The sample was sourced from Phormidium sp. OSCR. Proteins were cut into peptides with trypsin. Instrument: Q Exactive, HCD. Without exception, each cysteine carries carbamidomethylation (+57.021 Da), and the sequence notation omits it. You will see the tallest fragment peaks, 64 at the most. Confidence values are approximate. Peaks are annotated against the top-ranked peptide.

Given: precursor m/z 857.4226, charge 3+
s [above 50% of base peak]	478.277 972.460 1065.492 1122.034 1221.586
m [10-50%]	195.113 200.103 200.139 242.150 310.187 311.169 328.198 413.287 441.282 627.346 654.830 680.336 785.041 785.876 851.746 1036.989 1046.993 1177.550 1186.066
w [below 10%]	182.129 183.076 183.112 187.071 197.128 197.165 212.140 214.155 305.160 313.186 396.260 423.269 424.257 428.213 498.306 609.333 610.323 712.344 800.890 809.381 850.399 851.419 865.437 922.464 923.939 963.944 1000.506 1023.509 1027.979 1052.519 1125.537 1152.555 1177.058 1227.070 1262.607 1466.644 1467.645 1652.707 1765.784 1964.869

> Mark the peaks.
1065.492 y18++, 972.460 y16++, 478.277 y4+, 1221.586 y21++, 1122.034 y19++, 654.830 y11++, 1186.066 y20++, 627.346 b6+, 1177.550 y20-NH3++, 441.282 b4+, 851.746 precursor-NH3+++, 200.139 b2+, 1046.993 b18++, 310.187 b3-H2O+, 328.198 b3+, 680.336 y6+, 200.103 AQ internal, 785.876 y13++, 413.287 a4+, 1036.989 y17++, 311.169 b3-NH3+, 242.150 QL internal, 212.140 b4-H2O++, 851.419 precursor-H2O+++, 313.186 AQL internal, 305.160 y2-NH3+, 1262.607 b11+, 424.257 b4-NH3+, 182.129 b2-H2O+, 809.381 y7+, 214.155 QL-CO internal, 1023.509 y9+, 610.323 b6-NH3+, 922.464 y8+, 498.306 b5+, 187.071 GE internal, 963.944 y16-NH3++, 1177.058 y20-H2O++, 1000.506 b9+, 183.112 b2-NH3+, 423.269 b4-H2O+, 850.399 y14++, 428.213 QLGE internal, 923.939 y15++, 1027.979 y17-H2O++, 712.344 y12++, 609.333 b6-H2O+, 1152.555 y10+

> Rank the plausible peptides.
  KAQLGEPFEFDRETLESDGVFR, high, 99%

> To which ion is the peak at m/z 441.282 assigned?
It is b4+ at m/z 441.282: the first 4 residues (KAQL), charge 1+.

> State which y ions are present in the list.
y4, y6, y7, y8, y9, y10, y11, y12, y13, y14, y15, y16, y17, y18, y19, y20 and y21.